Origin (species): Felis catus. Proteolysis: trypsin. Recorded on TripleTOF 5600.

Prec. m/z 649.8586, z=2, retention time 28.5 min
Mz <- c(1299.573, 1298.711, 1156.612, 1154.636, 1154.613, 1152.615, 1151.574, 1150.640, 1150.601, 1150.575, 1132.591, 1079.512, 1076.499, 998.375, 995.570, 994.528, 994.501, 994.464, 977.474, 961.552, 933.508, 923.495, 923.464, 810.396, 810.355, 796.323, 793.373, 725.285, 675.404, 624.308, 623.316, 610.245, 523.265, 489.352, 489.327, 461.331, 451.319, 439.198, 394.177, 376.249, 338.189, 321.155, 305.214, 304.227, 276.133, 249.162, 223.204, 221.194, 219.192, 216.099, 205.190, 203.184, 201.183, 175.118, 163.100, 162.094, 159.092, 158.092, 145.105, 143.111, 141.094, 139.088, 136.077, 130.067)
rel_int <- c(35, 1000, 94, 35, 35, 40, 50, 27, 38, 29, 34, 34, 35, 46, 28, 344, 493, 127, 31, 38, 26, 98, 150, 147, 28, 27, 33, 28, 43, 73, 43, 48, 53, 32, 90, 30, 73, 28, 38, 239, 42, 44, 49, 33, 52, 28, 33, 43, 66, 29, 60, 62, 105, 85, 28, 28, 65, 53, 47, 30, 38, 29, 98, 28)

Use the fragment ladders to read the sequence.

Since the precursor at m/z 649.8586 has charge 2+, its neutral mass is 1297.703 Da.

y series | from C-terminus | start H2O + H+ (19.018):
y1 175.118: +156.100 = R
y2 338.189: +163.071 = Y
y4 523.265: +185.076 = possibly A + N, or G + Q
y5 624.308: +101.043 = T
y6 810.396: +186.088 = W
y7 923.464: +113.068 = L/I
MH+ - last y ion: 375.25 = A with the terminal +304.21

b series, N-terminal end first, starting from the mass of a proton (1.007):
b1 376.249: +375.242 = A with the terminal +304.21
b2 489.327: +113.078 = L/I
b3 675.404: +186.077 = W

So far the sequence reads [+304.2054]-ALWT{185.076}YR, with masses in place of the unread parts. L = Leu or Ile.

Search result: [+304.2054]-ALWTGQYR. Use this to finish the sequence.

185.076 = GQ (calculated 185.080)
The whole peptide comes to 1297.709 Da, against 1297.703 measured.

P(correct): 99%
Ions assigned: imm Y 136.077 | y1-17 158.092 | imm W 159.092 | y1 175.118 | cleaved tag 305.214 | y2-17 321.155 | y2 338.189 | b1 376.249 | a2 461.331 | b2 489.327 | y4 523.265 | y5 624.308 | b3 675.404 | y6-17 793.373 | y6 810.396 | y7 923.464 | b6 961.552 | parent 1298.711